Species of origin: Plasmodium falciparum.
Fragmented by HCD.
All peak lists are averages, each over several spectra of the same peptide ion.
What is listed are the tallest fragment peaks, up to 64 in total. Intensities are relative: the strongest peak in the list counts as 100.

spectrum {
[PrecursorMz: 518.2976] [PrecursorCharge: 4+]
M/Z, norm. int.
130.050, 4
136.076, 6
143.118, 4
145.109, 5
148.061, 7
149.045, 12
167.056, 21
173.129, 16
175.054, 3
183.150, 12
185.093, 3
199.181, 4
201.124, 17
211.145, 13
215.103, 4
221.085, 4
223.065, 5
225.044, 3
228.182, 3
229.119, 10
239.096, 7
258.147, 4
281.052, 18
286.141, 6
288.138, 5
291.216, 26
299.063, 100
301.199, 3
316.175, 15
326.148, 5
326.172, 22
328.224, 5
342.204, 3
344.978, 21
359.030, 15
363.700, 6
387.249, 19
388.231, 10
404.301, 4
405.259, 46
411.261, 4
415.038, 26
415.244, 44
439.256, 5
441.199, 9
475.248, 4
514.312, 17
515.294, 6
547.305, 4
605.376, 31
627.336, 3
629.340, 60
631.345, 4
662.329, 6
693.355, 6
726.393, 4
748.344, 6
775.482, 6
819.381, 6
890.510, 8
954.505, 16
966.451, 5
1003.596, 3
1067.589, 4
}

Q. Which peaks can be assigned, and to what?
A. y1 at 291.216, y2 at 405.259, y4 at 605.376, y6 at 775.482, y7 at 890.510, y8 at 1003.596, b2 at 316.175, b3 at 415.244, b4 at 514.312, b5 at 629.340, b6 at 726.393, b8 at 954.505, b9 at 1067.589, a3 at 387.249, internal GIS at 258.147, internal IDG at 286.141, internal DPL at 326.172, internal LDI at 342.204, internal PLDI at 439.256, internal DPLD at 441.199, cleaved tag at 145.109

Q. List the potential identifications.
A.
- (+144.10)-GNVVDPLDIIDGISLNK(+144.10) [99%]

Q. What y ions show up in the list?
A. y1, y2, y4, y6, y7 and y8.

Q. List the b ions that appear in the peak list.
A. b2, b3, b4, b5, b6, b8 and b9.

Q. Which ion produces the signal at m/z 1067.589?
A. The peak at m/z 1067.589 is assigned to b9, which represents the first 9 residues (GNVVDPLDI), charge 1+.